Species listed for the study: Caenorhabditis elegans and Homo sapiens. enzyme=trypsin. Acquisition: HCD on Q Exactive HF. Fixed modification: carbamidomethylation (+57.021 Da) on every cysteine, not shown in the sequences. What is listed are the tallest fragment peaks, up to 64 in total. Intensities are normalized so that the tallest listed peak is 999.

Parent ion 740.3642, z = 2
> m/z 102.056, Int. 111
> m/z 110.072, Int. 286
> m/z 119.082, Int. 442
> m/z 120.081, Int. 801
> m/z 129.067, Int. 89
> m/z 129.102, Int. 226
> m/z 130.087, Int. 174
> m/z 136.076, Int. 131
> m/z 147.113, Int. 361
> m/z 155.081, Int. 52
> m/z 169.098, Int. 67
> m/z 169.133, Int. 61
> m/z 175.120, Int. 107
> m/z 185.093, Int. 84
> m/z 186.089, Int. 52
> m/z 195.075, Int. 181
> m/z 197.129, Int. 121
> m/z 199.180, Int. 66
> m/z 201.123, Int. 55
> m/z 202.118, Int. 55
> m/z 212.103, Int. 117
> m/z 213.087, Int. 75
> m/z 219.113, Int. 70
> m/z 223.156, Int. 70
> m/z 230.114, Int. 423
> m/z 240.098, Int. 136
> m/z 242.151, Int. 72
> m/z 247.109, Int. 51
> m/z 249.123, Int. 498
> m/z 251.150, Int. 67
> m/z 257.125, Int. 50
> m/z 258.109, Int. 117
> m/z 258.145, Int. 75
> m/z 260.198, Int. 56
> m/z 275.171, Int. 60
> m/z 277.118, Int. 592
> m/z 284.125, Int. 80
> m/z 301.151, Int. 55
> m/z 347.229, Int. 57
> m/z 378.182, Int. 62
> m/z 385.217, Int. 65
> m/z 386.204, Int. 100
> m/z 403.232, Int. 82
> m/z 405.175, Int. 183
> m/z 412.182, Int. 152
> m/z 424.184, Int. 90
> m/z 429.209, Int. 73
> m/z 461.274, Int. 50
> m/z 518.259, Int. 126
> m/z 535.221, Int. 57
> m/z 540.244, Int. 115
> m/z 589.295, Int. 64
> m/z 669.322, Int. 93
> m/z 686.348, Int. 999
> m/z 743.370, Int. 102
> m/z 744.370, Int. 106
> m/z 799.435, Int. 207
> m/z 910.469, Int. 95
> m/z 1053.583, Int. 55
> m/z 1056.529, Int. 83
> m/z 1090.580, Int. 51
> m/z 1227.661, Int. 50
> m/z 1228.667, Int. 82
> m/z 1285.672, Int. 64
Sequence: EFFEQLPADQQK (99%)
Precursor mass error: +6.5 ppm
Explained intensity: 67%
Bonds covered: 9 of 11
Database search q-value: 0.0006
Observed mass: 1478.714 Da
Stretches of unproven order: E1-F2, E4-Q5
Marked peaks:
mz,ion
102.056,a1
120.081,F immonium
129.102,y1-18
130.087,y1-17
147.113,y1
169.098,int. PA
230.114,int. EQ-28
240.098,int. EQ-18
242.151,int. QL
249.123,a2
257.125,int. QQ
258.109,int. EQ
258.145,y2-17
275.171,y2
277.118,b2
284.125,int. PAD
385.217,y3-18
386.204,y3-17
403.232,y3
405.175,int. FEQ
412.182,int. PADQ
424.184,b3
518.259,y4
535.221,b4-18
540.244,int. PADQQ
589.295,y5
669.322,y6-17
686.348,y6
799.435,y7
910.469,y8-17
1056.529,y9